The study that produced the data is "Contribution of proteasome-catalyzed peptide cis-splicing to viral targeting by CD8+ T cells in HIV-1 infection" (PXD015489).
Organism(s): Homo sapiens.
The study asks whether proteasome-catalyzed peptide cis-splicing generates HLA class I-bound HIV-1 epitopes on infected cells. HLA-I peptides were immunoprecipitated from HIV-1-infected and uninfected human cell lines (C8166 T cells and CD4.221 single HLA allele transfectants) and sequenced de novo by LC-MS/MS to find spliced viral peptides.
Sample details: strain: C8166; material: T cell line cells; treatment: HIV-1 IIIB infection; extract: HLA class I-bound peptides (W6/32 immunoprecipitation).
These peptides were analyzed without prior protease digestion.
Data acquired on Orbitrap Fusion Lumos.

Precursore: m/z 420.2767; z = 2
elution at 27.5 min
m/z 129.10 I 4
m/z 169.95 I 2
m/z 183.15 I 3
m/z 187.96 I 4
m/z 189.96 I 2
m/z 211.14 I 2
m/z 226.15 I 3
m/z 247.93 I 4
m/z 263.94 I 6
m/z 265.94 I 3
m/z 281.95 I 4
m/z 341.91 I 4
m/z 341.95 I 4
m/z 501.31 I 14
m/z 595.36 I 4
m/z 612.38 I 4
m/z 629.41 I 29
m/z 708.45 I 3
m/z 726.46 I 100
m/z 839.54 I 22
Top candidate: LPKPTRK - 60%; or LPKARAAL - 25%
More than one peptide fits the precursor and some of the fragments.
Observed mass: 838.539 Da
Ions assigned for the leading candidate: y6 (726.46); y5 (629.41); prec (839.54); y4 (501.31); y5-NH3 (612.38); y1-H2O (129.10); y6-H2O (708.45); PK internal (226.15); a2 (183.15); b2 (211.14)